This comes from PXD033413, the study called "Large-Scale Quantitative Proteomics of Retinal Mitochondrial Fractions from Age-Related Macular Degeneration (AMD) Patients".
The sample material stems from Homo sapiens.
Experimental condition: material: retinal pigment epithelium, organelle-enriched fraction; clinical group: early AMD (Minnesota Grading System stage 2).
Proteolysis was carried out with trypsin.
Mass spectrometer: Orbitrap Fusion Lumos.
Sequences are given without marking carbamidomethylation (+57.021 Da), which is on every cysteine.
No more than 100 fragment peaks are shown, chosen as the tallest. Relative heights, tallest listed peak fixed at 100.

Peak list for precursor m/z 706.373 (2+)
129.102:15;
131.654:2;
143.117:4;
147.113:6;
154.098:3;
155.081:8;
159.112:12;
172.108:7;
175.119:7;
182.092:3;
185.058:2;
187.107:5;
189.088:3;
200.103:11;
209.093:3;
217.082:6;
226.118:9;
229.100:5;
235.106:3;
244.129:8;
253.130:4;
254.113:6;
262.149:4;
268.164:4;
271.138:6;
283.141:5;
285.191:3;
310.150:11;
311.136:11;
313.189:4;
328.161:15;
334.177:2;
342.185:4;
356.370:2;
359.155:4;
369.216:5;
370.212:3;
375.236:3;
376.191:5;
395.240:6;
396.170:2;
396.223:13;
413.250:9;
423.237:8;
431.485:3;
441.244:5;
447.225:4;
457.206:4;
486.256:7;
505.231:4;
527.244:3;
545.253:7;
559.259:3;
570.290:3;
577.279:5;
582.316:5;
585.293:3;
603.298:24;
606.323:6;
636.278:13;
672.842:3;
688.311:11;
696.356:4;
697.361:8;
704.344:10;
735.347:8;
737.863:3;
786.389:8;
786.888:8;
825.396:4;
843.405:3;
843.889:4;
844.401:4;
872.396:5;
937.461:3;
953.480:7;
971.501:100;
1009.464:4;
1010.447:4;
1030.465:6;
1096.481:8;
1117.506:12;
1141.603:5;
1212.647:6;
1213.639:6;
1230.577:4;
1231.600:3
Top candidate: QAAGIPGITPTEEK
Posterior probability: 99%
Mods: none | Calculated monoisotopic mass: 1410.7355 Da | Share of listed intensity explained: 48% | Bonds covered: 7 of 13 | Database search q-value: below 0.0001 | Source protein: Cytochrome P450 20A1 (CYP20A1, Q6UW02) | Protein positions: 28-41 | Residues whose order the peaks leave open: Q1-A2, P6-I8, P10-E13
Peak assignments: 129.10 = y1-H2O; 147.11 = y1; 155.08 = int. PG; 172.11 = a2; 182.09 = b2-H2O; 200.10 = b2; 253.13 = b3-H2O; 254.11 = b3-NH3; 268.16 = int. GIP; 271.14 = b3; 310.15 = b4-H2O; 311.14 = b4-NH3; 328.16 = b4; 369.22 = int. PGIT; 413.25 = a5; 423.24 = b5-H2O; 441.24 = b5; 486.26 = y9++; 603.30 = y5; 697.36 = prec-H2O++; 704.34 = y6; 971.50 = y9; 1141.60 = y11; 1212.65 = y12
Further peaks fit a co-eluting peptide: SVDKDPMLLSGTHVMEGSGR (3+), giving 175.12 = y1; 187.11 = b2; 376.19 = y4; 545.25 = b5; 636.28 = y6; 735.35 = y7; 872.40 = y8; 1030.47 = y10; 1117.51 = y11